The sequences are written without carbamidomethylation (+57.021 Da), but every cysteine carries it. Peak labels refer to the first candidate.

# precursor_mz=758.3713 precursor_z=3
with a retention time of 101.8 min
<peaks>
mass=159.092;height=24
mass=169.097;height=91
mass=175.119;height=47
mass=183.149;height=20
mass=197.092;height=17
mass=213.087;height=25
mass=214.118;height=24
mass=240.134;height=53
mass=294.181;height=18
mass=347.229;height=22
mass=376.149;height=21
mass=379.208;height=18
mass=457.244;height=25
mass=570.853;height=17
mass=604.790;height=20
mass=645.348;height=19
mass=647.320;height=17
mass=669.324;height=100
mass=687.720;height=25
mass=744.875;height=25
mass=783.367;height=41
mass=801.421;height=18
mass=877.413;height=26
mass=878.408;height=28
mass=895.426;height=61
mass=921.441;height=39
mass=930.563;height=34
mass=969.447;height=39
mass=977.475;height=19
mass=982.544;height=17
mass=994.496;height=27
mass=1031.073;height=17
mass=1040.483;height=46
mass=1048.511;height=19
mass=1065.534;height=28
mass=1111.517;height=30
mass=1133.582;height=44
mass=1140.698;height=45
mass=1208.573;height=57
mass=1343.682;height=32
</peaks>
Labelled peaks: y2 +FK (294.181); y3 +Y (457.244); y5 +PD (669.324); y6 +N (783.367); y7 +W (969.447); y8 +A (1040.483); y9 +A (1111.517); y10 +P (1208.573); y10++ (604.790); b3 +QLH (379.208); b9 (895.426); b10 +V (994.496); b11 +A (1065.534); b6-NH3 (647.320); b9-H2O (877.413); b9-NH3 (878.408); b10-NH3 (977.475); b11-NH3 (1048.511); internal AP (169.097); internal PD (213.087); internal APA (240.134); internal PDY (376.149); imm. W (159.092)
Interpretation: QLHGLN[Deamidated]SSGVAPAAWNPDYFK
Match probability: 85%
Other possibilities: none in contention
Calculated monoisotopic mass: 2272.0913 Da
Explained intensity: 64%
Bond coverage: 11 of 20
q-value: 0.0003
Protein: Glutathione hydrolase proenzyme (ggt, Q1LQ68)
Protein positions: 78-98
Observed mass: 2272.092 Da
Order not fixed by the main ion series: Q1-H3, G4-G9, P17-D18, F20-K21

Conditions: The material is from Cupriavidus metallidurans CH34. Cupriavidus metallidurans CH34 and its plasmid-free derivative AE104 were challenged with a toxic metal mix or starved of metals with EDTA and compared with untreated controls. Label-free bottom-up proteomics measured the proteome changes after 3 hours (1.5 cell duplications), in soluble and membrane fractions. Experimental condition: medium: Tris-buffered mineral salt medium with sodium gluconate. The peptides come from proteins digested with trypsin. Tandem mass spectra were obtained on Orbitrap Exploris 480 by means of HCD fragmentation.